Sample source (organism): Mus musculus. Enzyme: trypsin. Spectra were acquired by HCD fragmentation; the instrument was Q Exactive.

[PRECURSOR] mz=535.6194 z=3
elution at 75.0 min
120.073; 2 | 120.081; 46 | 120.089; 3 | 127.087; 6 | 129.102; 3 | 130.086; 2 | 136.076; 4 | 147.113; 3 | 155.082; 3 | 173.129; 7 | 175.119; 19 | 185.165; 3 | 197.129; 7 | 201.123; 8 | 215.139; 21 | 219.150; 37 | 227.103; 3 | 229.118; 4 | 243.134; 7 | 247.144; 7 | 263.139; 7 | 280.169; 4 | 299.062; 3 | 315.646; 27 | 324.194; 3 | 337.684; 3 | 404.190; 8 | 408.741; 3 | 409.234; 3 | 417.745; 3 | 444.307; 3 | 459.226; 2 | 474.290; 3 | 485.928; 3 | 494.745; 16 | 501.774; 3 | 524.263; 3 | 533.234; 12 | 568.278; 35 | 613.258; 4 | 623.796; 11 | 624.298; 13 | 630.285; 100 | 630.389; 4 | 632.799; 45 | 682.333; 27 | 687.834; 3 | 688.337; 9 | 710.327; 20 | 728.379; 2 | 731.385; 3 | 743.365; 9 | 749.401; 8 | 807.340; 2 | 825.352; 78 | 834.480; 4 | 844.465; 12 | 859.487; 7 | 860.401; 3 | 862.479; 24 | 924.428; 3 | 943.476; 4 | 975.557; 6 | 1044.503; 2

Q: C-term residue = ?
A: Arginine [R].

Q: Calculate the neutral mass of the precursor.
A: 1603.836 Da, where the mass equals 3 times (m/z − 1.00728).

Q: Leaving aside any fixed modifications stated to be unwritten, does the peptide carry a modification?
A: No, there is none to report.

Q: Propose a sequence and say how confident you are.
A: GPTLGHVSLLPENDR - 0.99

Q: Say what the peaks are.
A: {"y5": 630.29, "y5 2+": 315.65, "b9": 862.48, "y1": 175.12, "b9-H2O": 844.47, "y4": 533.23, "y6": 743.37, "y3": 404.19, "b8": 749.40, "b10": 975.56, "a2": 127.09, "a9": 834.48, "y5-NH3": 613.26, "b2": 155.08, "b8-H2O": 731.39}
Apparently also in the isolation window: FVDGEWYR (2+), giving b2 247.14, y3 524.26, y5 710.33, y6 825.35, y7 924.43